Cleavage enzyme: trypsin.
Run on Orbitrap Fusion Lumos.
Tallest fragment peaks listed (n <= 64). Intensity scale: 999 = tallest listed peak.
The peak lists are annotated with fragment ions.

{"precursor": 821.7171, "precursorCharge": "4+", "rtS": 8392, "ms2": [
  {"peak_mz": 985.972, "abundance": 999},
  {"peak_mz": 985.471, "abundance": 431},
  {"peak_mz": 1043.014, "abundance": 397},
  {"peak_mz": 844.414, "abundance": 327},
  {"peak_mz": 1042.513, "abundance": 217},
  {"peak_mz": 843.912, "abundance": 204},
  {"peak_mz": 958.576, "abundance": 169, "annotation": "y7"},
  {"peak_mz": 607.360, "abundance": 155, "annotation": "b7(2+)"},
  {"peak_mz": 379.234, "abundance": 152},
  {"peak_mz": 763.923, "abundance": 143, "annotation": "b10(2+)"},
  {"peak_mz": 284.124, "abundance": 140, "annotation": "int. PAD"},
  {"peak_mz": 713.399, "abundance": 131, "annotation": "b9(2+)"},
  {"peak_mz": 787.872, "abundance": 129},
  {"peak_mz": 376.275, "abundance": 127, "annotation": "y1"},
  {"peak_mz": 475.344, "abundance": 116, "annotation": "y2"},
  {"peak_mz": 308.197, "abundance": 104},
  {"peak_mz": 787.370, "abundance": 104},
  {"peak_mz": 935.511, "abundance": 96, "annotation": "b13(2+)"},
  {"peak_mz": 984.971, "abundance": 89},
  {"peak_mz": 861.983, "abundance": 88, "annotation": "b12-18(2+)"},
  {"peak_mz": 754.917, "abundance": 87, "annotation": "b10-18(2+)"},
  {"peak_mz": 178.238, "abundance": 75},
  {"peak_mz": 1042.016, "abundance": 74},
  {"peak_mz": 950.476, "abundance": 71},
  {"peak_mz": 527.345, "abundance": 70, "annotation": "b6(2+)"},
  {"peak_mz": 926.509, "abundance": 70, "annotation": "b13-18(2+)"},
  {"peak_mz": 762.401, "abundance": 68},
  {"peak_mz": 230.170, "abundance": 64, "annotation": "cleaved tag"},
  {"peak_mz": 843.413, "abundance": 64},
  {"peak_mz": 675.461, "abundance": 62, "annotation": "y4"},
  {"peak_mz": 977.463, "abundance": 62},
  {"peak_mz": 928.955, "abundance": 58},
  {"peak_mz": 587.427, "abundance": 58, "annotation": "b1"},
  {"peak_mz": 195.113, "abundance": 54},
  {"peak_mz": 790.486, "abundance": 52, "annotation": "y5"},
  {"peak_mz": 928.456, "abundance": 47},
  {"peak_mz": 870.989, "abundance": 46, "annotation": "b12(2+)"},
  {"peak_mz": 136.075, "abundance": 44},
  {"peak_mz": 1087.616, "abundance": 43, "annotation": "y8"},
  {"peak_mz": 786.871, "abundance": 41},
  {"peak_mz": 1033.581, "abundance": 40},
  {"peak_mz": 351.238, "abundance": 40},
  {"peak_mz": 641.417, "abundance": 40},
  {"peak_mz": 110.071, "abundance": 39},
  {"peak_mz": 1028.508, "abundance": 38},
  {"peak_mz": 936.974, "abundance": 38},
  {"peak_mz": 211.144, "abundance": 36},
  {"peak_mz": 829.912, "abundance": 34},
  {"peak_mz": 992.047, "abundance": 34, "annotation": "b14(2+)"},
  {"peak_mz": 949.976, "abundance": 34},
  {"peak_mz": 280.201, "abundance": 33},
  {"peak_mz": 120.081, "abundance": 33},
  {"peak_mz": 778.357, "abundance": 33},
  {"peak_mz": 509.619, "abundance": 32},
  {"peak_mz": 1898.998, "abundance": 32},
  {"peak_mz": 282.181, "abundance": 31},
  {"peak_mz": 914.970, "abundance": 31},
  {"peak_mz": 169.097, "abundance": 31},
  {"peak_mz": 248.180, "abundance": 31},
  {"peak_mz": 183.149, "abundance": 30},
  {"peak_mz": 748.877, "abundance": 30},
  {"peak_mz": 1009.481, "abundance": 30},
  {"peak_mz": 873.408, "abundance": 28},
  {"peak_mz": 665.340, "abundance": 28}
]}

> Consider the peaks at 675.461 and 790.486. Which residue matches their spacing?
The distance between the peaks is 115.025, which fits the residue mass of aspartate (D), 115.027.

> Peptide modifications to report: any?
Yes. The peptide carries the following: a TMT 6/10/11-plex tag on the N-terminus, a TMT 6/10/11-plex tag on K1, carbamidomethylation on C7 and a TMT 6/10/11-plex tag on K24.

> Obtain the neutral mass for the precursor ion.
It is 3282.839 Da, since (m/z − 1.00728) × 4 gives that value.

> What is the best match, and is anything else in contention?
[+229.1629]-K[+229.1629]PGALQC[+57.0215]PDTLTELTLEPADSLVK[+229.1629] 99%

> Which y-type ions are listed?
y1, y2, y4, y5, y7 and y8.

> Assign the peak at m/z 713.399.
You are looking at b9(2+) at m/z 713.399, which corresponds to the first 9 residues (KPGALQCPD), charge 2+.

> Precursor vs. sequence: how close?
theoretical_mz=821.7161; error=+1.2 ppm.